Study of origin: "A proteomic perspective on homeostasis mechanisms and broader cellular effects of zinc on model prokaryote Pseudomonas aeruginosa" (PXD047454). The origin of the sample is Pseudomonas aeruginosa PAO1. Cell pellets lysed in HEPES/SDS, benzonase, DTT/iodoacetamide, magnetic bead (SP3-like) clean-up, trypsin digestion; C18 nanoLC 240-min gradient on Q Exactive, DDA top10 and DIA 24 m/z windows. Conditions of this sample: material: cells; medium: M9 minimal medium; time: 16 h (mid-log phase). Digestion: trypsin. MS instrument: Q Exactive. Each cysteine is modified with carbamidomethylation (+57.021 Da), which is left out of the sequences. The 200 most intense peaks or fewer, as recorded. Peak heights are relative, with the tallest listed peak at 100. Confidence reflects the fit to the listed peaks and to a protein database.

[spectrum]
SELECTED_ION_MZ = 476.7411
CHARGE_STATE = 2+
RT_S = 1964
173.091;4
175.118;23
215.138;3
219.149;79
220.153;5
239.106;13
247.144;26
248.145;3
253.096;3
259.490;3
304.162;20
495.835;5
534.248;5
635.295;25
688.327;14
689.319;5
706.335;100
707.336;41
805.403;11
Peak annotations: 175.118 -> y(1) | 304.162 -> y(2) | 534.248 -> y(4) | 635.295 -> y(5) | 706.335 -> y(6) | 805.403 -> y(7) | 247.144 -> b(2) | 688.327 -> y(6)-H2O | 219.149 -> a(2) | 173.091 -> internal AT | 220.153 -> a(2) 13C | 248.145 -> b(2) 13C | 707.336 -> y(6) 13C
Best match: FVATTEER [99%]
Modified residues: none | Formula: C41H65N11O15 | Calculated mass: 951.4662 Da | Bonds covered: 6 of 7 | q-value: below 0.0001